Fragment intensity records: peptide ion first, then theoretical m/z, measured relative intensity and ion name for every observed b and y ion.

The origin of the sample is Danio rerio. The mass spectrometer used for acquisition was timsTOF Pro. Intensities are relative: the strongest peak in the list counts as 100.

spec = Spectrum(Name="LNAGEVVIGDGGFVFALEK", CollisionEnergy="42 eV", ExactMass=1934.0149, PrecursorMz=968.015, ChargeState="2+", data=[(853.48, 100, "y7"), (389.24, 85, "y3"), (910.50, 85, "y8"), (607.34, 76, "y5"), (299.17, 73, "b3"), (584.30, 61, "b6"), (967.52, 59, "y9"), (796.46, 58, "b8"), (228.13, 54, "b2"), (968.50, 47, "b10"), (460.28, 46, "y4"), (485.24, 46, "b5"), (683.37, 31, "b7"), (706.41, 15, "y6")])

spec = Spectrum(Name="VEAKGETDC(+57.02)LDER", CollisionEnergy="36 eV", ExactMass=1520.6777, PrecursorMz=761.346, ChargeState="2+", data=[(304.16, 100, "y2"), (692.30, 84, "y5"), (1094.44, 51, "y9"), (1218.53, 46, "b11"), (908.38, 36, "y7"), (614.31, 27, "b6"), (1222.54, 26, "y10")])

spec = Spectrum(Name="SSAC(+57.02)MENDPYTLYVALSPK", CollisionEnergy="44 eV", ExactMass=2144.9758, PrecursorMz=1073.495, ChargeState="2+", data=[(406.14, 100, "b4"), (780.27, 98, "b7"), (890.53, 96, "y8"), (991.58, 84, "y9"), (244.17, 78, "y2"), (331.20, 78, "y3"), (777.45, 73, "y7"), (537.18, 47, "b5"), (614.39, 47, "y6"), (666.22, 41, "b6"), (895.29, 41, "b8"), (1251.70, 39, "y11"), (444.28, 27, "y4"), (515.32, 22, "y5")])

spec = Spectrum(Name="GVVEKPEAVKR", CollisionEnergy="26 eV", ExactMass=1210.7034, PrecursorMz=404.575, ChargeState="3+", data=[(699.41, 100, "y6"), (473.32, 87, "y4"), (528.31, 66, "y9^2"), (478.78, 56, "y8^2"), (602.36, 52, "y5"), (827.51, 46, "y7"), (350.21, 42, "y6^2"), (402.28, 36, "y3"), (414.26, 26, "y7^2"), (956.55, 21, "y8"), (303.21, 9, "y2")])

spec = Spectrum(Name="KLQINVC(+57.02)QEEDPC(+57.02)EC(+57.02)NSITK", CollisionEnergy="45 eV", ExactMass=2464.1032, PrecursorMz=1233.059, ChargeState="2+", data=[(448.28, 100, "y4"), (851.39, 97, "y7"), (1011.42, 79, "y8"), (1108.48, 76, "y9"), (696.44, 71, "b6"), (1223.50, 59, "y10"), (483.33, 56, "b4"), (370.24, 29, "b3"), (597.37, 29, "b5"), (722.35, 29, "y6")])

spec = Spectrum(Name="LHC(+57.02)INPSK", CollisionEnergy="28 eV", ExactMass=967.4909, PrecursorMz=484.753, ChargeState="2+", data=[(524.26, 100, "b4"), (331.20, 96, "y3"), (718.36, 95, "y6"), (735.36, 80, "b6"), (234.14, 55, "y2"), (251.15, 44, "b2"), (445.24, 42, "y4"), (558.32, 18, "y5"), (411.18, 16, "b3"), (638.31, 16, "b5"), (855.41, 16, "y7")])

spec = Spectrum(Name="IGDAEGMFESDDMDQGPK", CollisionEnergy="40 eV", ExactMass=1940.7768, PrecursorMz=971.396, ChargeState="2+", data=[(429.25, 100, "y4"), (821.35, 64, "b8"), (675.31, 61, "y6"), (301.19, 52, "y3"), (1398.52, 52, "b13"), (1121.44, 44, "y10"), (544.27, 42, "y5"), (674.28, 42, "b7"), (905.37, 41, "y8"), (790.34, 38, "y7"), (244.17, 30, "y2"), (543.24, 20, "b6"), (486.22, 17, "b5"), (992.40, 17, "y9"), (357.18, 14, "b4"), (1698.63, 14, "b16")])

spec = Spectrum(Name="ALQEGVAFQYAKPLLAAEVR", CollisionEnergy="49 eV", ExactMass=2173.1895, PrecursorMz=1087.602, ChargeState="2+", data=[(868.53, 100, "y8"), (669.36, 31, "b7"), (598.32, 29, "b6"), (1230.72, 28, "y11"), (545.30, 26, "y5"), (816.43, 25, "b8"), (996.62, 24, "y9"), (1067.66, 22, "y10"), (1358.78, 20, "y12"), (499.25, 20, "b5"), (944.48, 19, "b9"), (403.23, 19, "y3"), (474.27, 16, "y4"), (1107.55, 13, "b10"), (274.19, 13, "y2"), (658.39, 11, "y6"), (313.19, 11, "b3"), (1178.58, 10, "b11"), (1505.85, 10, "y13"), (1306.68, 8, "b12"), (442.23, 5, "b4"), (771.47, 5, "y7"), (1576.88, 3, "y14"), (1516.82, 1, "b14"), (1629.90, 1, "b15")])

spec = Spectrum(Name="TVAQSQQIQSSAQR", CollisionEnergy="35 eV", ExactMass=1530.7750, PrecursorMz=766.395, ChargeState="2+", data=[(461.25, 100, "y4"), (487.25, 64, "b5"), (789.42, 55, "y7"), (548.28, 44, "y5"), (374.21, 39, "y3"), (272.16, 38, "b3"), (1045.54, 34, "y9"), (676.34, 32, "y6"), (400.22, 30, "b4"), (856.45, 23, "b8"), (984.51, 22, "b9"), (917.48, 19, "y8"), (743.37, 19, "b7"), (303.18, 18, "y2"), (1260.63, 18, "y11"), (201.12, 14, "b2"), (615.31, 12, "b6"), (1331.67, 10, "y12"), (1132.57, 8, "y10")])

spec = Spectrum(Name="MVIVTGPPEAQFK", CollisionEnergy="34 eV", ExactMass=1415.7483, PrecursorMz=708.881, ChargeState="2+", data=[(422.24, 100, "y3"), (873.45, 78, "y8"), (493.28, 74, "y4"), (443.27, 50, "b4"), (698.39, 48, "b7"), (344.20, 46, "b3"), (974.49, 22, "y9"), (816.43, 18, "y7"), (1270.65, 18, "b12")])

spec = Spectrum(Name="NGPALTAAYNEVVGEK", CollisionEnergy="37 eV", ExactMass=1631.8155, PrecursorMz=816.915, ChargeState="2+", data=[(333.18, 100, "y3"), (269.12, 54, "b3"), (660.36, 51, "y6"), (453.25, 41, "b5"), (432.25, 36, "y4"), (554.29, 34, "b6"), (625.33, 30, "b7"), (1079.54, 30, "y10"), (1102.52, 30, "b11"), (1008.50, 29, "y9"), (696.37, 27, "b8"), (531.31, 20, "y5"), (1180.58, 17, "y11"), (340.16, 11, "b4"), (937.46, 10, "y8"), (774.40, 8, "y7")])